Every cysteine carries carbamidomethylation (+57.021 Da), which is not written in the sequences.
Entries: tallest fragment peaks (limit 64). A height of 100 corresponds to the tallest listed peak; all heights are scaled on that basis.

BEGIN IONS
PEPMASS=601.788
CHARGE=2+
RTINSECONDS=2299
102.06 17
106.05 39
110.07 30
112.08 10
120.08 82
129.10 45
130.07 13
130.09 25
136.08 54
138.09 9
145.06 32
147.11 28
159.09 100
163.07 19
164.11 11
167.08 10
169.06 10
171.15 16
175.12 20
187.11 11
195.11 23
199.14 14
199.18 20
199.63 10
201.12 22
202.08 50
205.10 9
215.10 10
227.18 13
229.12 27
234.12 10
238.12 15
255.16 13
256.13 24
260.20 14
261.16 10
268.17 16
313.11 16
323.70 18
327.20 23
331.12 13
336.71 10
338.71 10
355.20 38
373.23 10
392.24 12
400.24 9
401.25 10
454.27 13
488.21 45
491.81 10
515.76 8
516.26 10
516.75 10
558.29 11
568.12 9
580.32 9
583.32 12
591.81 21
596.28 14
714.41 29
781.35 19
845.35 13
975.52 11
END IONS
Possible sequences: {"VDWPSAVVEGGS": "very weak"}
Identified fragments:
102.06  immonium E
106.05  y1+
145.06  y2-H2O+
159.09  immonium W
163.07  y2+
187.11  a2+
202.08  y3-H2O+
215.10  b2+
238.12  PSA-H2O internal
256.13  PSA internal
331.12  y4-H2O+
355.20  PSAV internal
454.27  PSAVV internal

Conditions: The peptides result from digestion with trypsin. The mass spectrometer used was Q Exactive, with HCD as the fragmentation method.